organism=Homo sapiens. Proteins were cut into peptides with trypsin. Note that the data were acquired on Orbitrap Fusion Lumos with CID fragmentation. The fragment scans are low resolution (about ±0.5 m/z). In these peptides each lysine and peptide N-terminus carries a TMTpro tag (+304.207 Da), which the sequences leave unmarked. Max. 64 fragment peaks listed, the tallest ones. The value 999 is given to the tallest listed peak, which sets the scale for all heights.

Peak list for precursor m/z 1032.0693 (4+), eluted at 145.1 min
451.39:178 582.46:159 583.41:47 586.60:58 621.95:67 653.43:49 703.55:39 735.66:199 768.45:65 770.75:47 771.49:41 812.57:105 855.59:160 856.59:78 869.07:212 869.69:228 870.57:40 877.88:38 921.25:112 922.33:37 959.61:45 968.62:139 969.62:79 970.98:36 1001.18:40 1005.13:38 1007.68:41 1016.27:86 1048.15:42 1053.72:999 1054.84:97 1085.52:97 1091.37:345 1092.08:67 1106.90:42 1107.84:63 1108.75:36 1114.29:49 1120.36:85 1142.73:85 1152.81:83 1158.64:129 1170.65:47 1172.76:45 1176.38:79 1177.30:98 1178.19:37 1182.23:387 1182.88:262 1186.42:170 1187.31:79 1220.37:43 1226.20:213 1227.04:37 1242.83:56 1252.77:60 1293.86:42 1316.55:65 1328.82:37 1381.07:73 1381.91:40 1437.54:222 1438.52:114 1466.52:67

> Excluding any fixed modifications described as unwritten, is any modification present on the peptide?
No reportable modification.

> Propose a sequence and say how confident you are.
PVTTPEEIAQVATISANGDKEIGNIISDAMK
Match probability: 99%
Runners-up: none

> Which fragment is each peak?
451.39 y1, 582.46 y2, 653.43 y3, 768.45 y4, 855.59 y5, 968.62 y6, 1252.77 y9, 1142.73 y16^2+, 1186.42 y17^2+, 1328.82 y20^2+, 703.55 b4, 735.66 b11^2+, 1316.55 b20^2+, 1381.07 b21^2+, 1437.54 b22^2+, 1177.30 y17-H2O^2+, 1005.13 b17-H2O^2+, 1091.37 b19-H2O^2+, 583.41 y2 iso1, 856.59 y5 iso1, 969.62 y6 iso1

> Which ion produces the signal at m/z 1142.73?
The ion y16^2+ accounts for m/z 1142.73: the last 16 residues (ANGDKEIGNIISDAMK), charge 2+.

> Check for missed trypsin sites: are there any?
1 (after K20).

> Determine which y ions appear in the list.
y1, y2, y3, y4, y5, y6, y9, y16, y17 and y20.

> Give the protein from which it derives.
60 kDa heat shock protein, mitochondrial (HSPD1, P10809), residues 161 to 191.